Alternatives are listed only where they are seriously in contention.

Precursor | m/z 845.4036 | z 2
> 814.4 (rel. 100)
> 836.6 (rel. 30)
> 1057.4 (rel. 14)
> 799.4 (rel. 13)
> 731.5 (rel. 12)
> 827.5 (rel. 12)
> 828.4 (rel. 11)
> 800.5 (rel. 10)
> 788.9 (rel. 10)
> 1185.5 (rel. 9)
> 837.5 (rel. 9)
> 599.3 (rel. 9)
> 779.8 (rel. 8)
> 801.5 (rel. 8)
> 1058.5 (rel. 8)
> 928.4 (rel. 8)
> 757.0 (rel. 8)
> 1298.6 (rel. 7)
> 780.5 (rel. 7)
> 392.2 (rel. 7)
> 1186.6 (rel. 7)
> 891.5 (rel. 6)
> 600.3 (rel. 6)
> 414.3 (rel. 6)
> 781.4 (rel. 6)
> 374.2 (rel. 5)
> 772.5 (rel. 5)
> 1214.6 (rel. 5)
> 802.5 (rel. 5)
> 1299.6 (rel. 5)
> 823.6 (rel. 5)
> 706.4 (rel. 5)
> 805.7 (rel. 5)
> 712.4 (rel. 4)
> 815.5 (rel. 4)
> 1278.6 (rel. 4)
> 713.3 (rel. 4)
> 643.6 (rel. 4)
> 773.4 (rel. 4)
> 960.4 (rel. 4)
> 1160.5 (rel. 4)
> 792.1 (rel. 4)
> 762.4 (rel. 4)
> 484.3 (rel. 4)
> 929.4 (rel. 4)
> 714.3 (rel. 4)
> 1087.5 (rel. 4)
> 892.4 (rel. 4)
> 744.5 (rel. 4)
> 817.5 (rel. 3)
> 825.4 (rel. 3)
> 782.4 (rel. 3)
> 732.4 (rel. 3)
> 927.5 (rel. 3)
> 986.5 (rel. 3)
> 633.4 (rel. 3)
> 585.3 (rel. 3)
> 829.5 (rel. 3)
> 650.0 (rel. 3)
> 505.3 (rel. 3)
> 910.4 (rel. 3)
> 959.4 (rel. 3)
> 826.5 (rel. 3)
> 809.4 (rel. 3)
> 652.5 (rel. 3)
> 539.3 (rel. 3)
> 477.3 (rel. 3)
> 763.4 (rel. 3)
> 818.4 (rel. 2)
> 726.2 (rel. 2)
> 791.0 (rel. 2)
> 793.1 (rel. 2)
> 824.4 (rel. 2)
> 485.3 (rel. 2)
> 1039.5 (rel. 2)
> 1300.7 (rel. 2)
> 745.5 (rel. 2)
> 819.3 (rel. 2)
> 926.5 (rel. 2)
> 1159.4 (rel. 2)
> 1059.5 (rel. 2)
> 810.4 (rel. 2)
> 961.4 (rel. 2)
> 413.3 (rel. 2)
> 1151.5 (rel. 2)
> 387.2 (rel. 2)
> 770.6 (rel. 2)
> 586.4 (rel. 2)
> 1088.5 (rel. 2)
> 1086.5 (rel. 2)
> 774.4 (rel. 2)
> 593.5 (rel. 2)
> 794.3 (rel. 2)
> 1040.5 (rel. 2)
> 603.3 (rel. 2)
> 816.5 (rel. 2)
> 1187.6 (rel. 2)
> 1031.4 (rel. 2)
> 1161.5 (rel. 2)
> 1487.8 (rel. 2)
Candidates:
- MPYLKEEPYFGMGK [0.99]
Error: -0.9 ppm | Backbone bonds with an ion: 7 of 13 | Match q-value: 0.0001
Ions assigned: 836.6 parent-H2O++; 1057.4 y9; 799.4 y7; 731.5 y12++; 1185.5 y10; 779.8 y13++; 1058.5 y9 M+1; 928.4 y8; 1186.6 y10 M+1; 891.5 b7; 762.4 b6; 929.4 y8 M+1; 892.4 b7 M+1; 744.5 b6-H2O; 633.4 b5; 505.3 b4; 910.4 y8-H2O; 539.3 y5; 477.3 a4; 1039.5 y9-H2O; 1151.5 b9

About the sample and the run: Instrument: Orbitrap Fusion ETD; fragmentation: CID. Low-resolution MS/MS; allow 0.5 m/z on fragment masses. These are synthetic peptides, not a digest.